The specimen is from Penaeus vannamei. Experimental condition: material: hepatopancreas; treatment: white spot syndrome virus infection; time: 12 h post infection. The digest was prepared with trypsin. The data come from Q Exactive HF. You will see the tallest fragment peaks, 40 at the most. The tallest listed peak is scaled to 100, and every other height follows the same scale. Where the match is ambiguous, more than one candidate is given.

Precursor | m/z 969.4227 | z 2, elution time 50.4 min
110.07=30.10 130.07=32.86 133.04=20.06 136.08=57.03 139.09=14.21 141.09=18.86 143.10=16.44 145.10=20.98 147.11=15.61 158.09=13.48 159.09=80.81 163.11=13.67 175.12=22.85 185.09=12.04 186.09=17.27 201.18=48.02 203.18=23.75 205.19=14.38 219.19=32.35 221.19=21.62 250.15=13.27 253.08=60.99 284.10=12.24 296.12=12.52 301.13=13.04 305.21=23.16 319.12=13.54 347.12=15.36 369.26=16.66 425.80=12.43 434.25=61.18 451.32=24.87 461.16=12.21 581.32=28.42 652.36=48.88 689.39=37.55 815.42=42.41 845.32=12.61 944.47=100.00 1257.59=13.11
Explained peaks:
944.47  b5
159.09  imm W
434.25  b1
136.08  imm Y
652.36  b3
815.42  b4
581.32  b2
305.21  tag ion
133.04  imm C(cam)
1257.59  b8
461.16  int C(+57.02)WN
What it could be:
#1 (+304.21)-EFAYEPSEC(+57.02)WNAM - confident
Molecular formula: C79[13C]7H120N19[15N]O27S2; Monoisotopic mass: 1936.8278 Da; Share of listed intensity explained: 44%; Cleavage: one end was not made by the enzyme; Order not shown by the fragments: P6-E8, C9-M13